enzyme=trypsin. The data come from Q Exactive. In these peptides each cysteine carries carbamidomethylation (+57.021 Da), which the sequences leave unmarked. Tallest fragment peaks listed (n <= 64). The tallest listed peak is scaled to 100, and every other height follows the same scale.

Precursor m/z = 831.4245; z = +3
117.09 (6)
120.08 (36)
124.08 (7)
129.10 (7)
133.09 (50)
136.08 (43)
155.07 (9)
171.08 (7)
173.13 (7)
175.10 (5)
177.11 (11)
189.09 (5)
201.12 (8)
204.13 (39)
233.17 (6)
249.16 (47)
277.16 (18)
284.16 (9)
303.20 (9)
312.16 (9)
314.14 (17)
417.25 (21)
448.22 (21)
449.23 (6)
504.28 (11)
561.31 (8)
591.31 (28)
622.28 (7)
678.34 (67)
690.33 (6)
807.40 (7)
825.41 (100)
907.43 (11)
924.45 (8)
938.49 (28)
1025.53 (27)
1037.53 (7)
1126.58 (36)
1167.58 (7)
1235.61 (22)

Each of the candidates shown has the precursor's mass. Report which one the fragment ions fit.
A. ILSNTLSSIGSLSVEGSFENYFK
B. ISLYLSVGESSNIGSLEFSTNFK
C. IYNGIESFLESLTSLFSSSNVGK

Option C: IYNGIESFLESLTSLFSSSNVGK.

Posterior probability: 99%
Explained peaks: 825.41 y8 | 678.34 y7 | 249.16 a2 | 136.08 immonium Y | 204.13 y2 | 120.08 immonium F | 1126.58 y11 | 938.49 y9 | 591.31 y6 | 1025.53 y10 | 1235.61 b11-H2O | 448.22 b4 | 417.25 y4 | 277.16 b2 | 907.43 b8-NH3 | 504.28 y5 | 303.20 y3 | 924.45 b8 | 561.31 b5 | 201.12 int(SL) | 171.08 int(TS-H2O) | 1037.53 b9 | 129.10 y1-H2O | 807.40 y8-H2O | 173.13 int(SL-CO) | 690.33 b6 | 189.09 int(TS)